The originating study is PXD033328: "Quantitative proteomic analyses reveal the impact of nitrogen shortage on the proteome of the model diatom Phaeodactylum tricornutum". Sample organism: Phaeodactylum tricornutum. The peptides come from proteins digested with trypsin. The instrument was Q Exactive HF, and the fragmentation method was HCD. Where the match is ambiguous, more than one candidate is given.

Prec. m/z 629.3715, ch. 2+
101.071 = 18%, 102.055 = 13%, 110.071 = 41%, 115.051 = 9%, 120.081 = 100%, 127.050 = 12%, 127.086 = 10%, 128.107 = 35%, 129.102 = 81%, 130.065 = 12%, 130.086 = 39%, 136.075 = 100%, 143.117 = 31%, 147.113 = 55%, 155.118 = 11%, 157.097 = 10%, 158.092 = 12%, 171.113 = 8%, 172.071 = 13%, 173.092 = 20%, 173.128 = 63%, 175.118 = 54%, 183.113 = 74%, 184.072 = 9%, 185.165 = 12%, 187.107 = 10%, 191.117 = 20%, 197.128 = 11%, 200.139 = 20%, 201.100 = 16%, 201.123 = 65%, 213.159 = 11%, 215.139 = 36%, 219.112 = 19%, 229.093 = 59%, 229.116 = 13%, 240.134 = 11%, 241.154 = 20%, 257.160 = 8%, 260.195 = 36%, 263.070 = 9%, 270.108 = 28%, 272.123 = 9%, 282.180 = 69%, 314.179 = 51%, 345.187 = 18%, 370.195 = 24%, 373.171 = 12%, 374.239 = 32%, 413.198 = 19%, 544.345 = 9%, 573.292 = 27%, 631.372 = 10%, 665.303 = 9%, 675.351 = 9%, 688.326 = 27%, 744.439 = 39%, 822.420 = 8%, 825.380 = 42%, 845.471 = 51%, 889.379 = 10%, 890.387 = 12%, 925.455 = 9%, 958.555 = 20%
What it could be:
1) VTVLTAEAVNLK 99%
Molecular formula: C56H100N14O18
Theoretical neutral mass: 1256.7340 Da
Matched intensity: 36%
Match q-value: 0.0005
Protein match: DUF1995 domain-containing protein (PHATRDRAFT_40199, B7GAR8)
Location: 138-149
Protein's organism: Phaeodactylum tricornutum
Ions assigned:
y1	147.11
y2	260.20
y3	374.24
y5	544.35
y8	845.47
y9	958.56
b2	201.12
y1-18	129.10
y1-17	130.09
b2-18	183.11
b3-18	282.18
a2	173.13
AEA internal	272.12
TAEA internal	373.17
E immonium	102.06